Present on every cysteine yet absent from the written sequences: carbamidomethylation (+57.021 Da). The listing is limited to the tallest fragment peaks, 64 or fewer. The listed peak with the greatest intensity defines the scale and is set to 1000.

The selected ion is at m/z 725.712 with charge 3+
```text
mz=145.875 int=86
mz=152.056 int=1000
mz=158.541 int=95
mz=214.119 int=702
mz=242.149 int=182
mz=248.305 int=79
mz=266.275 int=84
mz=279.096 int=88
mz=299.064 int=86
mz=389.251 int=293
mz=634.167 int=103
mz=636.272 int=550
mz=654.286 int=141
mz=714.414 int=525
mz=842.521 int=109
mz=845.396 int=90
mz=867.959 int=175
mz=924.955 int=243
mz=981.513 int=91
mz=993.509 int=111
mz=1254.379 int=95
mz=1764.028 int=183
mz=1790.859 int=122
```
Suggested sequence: VNIDGIESQDYVKPIDTLR [good, 90%]
Modified residues: none
Elemental formula: C95H155N25O33
Monoisotopic mass: 2174.1219 Da
Cleavages seen: 3 of 18
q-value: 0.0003
Precursor neutral mass: 2174.114 Da
Order taken from the database: V1-N2, I3-K13, P14-D16, T17-R19
Matched peaks:
| m/z | ion |
|---|---|
| 389.251 | y3 |
| 714.414 | y6 |
| 981.513 | y17 2+ |
| 214.119 | b2 |

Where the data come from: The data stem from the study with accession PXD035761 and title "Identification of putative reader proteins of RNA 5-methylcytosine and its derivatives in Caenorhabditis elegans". Origin (species): Caenorhabditis elegans. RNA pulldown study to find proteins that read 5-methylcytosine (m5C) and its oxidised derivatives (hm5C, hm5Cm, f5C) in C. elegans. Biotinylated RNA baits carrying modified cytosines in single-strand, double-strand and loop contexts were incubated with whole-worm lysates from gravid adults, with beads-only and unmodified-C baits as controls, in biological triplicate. Sample details: material: whole worm lysate, RNA bait pulldown; time: gravid adult; medium: NGM plates with E. coli HB101. Cleaved with trypsin. The experiment used Q Exactive as its mass spectrometer. Peaks come from MaxQuant's processed lists, in which most multiply charged fragments are given as 1+.